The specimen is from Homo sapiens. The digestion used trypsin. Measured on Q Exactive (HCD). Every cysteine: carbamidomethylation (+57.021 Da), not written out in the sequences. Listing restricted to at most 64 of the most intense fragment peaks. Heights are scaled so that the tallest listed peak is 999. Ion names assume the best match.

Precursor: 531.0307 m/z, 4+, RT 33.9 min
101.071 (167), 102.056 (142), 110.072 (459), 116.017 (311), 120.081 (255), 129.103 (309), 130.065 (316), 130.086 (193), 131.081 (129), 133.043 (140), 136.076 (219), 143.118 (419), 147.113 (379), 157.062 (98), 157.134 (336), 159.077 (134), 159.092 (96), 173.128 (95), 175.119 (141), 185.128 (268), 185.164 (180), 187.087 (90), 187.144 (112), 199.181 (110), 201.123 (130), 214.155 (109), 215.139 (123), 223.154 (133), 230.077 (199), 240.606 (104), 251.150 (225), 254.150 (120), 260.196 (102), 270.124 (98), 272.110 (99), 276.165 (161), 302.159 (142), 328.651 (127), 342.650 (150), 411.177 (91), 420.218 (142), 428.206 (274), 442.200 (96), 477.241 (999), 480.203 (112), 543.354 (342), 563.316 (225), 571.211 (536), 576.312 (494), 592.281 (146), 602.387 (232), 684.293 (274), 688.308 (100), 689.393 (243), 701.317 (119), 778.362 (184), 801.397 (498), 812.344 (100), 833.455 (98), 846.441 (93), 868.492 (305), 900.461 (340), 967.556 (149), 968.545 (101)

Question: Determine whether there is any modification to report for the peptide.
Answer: The answer is no.

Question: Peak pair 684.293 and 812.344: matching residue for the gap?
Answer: A gap of 128.051 fits glutamine (Q), residue mass 128.059.

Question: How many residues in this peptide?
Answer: Number of residues: 19.

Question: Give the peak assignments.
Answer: 147.113 -> y1+; 543.354 -> y5+; 868.492 -> y8+; 967.556 -> y9+; 563.316 -> y11++; 251.150 -> b2+; 411.177 -> b3+; 571.211 -> b4+; 684.293 -> b5+; 342.650 -> b5++; 812.344 -> b6+; 442.200 -> b7++; 129.103 -> y1-H2O+; 130.086 -> y1-NH3+; 215.139 -> y4-NH3++; 223.154 -> a2+; 101.071 -> imm(Q); 110.072 -> imm(H); 133.043 -> imm(C(cam))

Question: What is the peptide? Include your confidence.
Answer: HLCCLQALSAVSTHPSIVK
ID confidence: 99%
Next best: -
Likely also present: KSDIDEIVLVGGSTR [z=3] - 175.119 -> y1+; 276.165 -> y2+; 420.218 -> y4+; 477.241 -> y5+; 576.312 -> y6+; 689.393 -> y7+; 801.397 -> b7+; 900.461 -> b8+